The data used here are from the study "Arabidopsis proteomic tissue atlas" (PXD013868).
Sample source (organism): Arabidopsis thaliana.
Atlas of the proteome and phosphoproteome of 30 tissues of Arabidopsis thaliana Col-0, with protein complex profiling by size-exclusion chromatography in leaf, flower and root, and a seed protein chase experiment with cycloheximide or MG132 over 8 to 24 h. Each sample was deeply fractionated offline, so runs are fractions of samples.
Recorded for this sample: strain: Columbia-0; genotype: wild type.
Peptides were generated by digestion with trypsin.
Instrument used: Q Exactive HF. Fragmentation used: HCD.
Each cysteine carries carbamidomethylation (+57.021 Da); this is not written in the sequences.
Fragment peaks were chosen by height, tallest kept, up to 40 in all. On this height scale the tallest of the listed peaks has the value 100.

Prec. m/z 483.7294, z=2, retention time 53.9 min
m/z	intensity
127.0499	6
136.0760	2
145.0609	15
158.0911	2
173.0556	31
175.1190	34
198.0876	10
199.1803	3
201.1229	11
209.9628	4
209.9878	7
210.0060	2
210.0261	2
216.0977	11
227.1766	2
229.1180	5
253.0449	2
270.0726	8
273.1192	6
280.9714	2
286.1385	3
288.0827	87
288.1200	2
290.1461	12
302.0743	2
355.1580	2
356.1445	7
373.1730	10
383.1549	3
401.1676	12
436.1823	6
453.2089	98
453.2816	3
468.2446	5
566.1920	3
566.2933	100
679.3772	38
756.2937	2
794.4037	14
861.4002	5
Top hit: DGDLLYDR, confident
Modified residues: none
Theoretical neutral mass: 965.4454 Da
Intensity explained: 87%
Backbone bonds with an ion: 6 of 7
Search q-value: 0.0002
Precursor neutral mass: 965.444 Da
Labelled peaks:
  566.2933 y4
  453.2089 y3
  288.0827 b3
  679.3772 y5
  175.1190 y1
  173.0556 b2
  145.0609 a2
  794.4037 y6
  290.1461 y2
  401.1676 b4
  201.1229 int DL-28
  373.1730 a4
  270.0726 b3-18
  273.1192 y2-17
  436.1823 y3-17
  229.1180 int DL
  199.1803 int LL-28
  383.1549 b4-18
  286.1385 int GDL
  227.1766 int LL
  158.0911 y1-17
  136.0760 immonium Y